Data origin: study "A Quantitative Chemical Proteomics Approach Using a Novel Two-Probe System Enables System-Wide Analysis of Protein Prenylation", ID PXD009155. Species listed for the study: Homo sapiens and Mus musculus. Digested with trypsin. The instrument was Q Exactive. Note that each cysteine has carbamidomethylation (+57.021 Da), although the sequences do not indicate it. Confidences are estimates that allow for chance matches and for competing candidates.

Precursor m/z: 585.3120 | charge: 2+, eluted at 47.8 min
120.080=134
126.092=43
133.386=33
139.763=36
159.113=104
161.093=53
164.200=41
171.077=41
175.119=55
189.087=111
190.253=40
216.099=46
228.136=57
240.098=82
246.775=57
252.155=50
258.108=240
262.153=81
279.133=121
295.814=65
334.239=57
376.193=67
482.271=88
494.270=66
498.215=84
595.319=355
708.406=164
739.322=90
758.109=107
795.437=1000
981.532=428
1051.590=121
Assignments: {"175.119": "y1", "494.270": "y4", "595.319": "y5", "708.406": "y6", "795.437": "y7", "981.532": "y9", "189.087": "b2", "482.271": "y9-H2O^2", "171.077": "b2-H2O", "258.108": "b3-H2O", "161.093": "a2", "120.080": "F immonium"}
Best match: TSSVSLTATFR (near certain)
Mods: none
Chemical formula: C50H84N14O18
Mass error: +0.6 ppm
Protein match: Zinc finger CCCH-type antiviral protein 1 (ZC3HAV1, Q7Z2W4)
Position in protein: 705-715
Taxon: Homo sapiens
Order not fixed by the main ion series: T1-S2, S3-V4, A8-F10